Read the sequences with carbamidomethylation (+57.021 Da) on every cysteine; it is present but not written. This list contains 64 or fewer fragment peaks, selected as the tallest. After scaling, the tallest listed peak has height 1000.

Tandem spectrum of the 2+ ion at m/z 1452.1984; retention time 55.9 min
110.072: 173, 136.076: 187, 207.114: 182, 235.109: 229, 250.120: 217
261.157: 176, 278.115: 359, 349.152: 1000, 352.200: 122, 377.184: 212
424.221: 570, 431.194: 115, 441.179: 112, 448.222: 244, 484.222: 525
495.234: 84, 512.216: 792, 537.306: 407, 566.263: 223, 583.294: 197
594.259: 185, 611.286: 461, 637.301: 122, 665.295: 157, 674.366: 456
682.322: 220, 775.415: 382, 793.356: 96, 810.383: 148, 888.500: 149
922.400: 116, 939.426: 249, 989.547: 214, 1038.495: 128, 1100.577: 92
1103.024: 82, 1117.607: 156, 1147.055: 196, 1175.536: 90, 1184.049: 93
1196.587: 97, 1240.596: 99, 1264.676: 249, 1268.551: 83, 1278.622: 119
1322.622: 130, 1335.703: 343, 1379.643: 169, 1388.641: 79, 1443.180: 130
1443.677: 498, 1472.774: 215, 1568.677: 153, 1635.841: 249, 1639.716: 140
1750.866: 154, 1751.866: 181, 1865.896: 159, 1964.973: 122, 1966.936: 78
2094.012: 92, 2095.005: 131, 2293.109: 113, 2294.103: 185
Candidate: AYNYVAQEVDDYHAFQTLTHIYNK
ID confidence: very strong, 99%
Molecular formula: C133H187N33O41 | Calculated mass: 2902.3562 Da | Cleavages seen: 21 of 23 | Protein: UDP-glucose:glycoprotein glucosyltransferase 1 (UGGT1, Q9NYU2) | Organism: Homo sapiens | Precursor neutral mass: 2902.382 Da
Marked peaks: [(349.152, "b3+"), (512.216, "b4+"), (424.221, "y3+"), (484.222, "a4+"), (1443.677, "p-NH3++"), (611.286, "b5+"), (674.366, "y5+"), (537.306, "y4+"), (775.415, "y6+"), (278.115, "YN internal"), (1335.703, "y11+"), (939.426, "b8+"), (1635.841, "y13+"), (1264.676, "y10+"), (448.222, "NYVA internal"), (235.109, "b2+"), (682.322, "b6+"), (250.120, "YN-CO internal"), (1472.774, "y12+"), (989.547, "y8+"), (377.184, "NYV internal"), (583.294, "a5+"), (1147.055, "y19++"), (136.076, "Imm-Y"), (2294.103, "y19+ iso1"), (594.259, "b5-NH3+"), (207.114, "a2+"), (1751.866, "y14+ iso1"), (261.157, "y2+"), (110.072, "Imm-H"), (1865.896, "y15+"), (665.295, "b6-NH3+"), (1117.607, "y9+"), (1750.866, "y14+"), (1568.677, "b13+"), (888.500, "y7+"), (810.383, "b7+"), (1639.716, "b14+"), (2095.005, "y17+ iso1"), (1443.180, "p-H2O++"), (1038.495, "b9+"), (352.200, "LTH internal"), (1964.973, "y16+"), (922.400, "b8-NH3+"), (2293.109, "y19+"), (441.179, "YNY internal"), (1240.596, "b21++"), (1196.587, "y20++"), (793.356, "b7-NH3+"), (1184.049, "b20++"), (2094.012, "y17+"), (1100.577, "y9-NH3+"), (1175.536, "b20-NH3++"), (1268.551, "b11+"), (1103.024, "y18-NH3++")]

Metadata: organism=Homo sapiens. Cleaved with trypsin. Fragmentation technique: HCD.